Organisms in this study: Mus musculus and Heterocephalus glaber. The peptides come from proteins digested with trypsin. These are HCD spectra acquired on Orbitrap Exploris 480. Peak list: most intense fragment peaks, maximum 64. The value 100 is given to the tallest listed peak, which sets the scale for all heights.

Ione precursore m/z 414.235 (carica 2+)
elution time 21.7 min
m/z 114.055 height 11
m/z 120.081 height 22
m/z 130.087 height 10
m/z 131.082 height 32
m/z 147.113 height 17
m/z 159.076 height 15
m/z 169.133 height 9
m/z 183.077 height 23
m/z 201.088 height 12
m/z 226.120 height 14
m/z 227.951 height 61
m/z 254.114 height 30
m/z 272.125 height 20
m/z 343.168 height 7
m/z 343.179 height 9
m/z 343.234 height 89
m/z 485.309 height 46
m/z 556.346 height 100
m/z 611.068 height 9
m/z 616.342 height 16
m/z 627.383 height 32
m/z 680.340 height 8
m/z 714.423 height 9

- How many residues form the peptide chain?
  It has 9 residues.

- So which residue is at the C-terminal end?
  Lysine, symbol K.

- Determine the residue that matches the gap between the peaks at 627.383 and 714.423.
  It works out to 87.040, which fits serine (S) (residue mass 87.032).

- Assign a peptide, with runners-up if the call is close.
  [Acetyl]-ASAAAAPVK (firm)

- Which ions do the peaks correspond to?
  556.346 y6; 343.234 y3; 485.309 y5; 131.082 internal SA-CO; 627.383 y7; 254.114 b3-H2O; 183.077 b2-H2O; 272.125 b3; 147.113 y1; 159.076 internal SA; 201.088 b2; 114.055 b1; 130.087 y1-NH3; 714.423 y8

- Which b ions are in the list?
  b1, b2 and b3.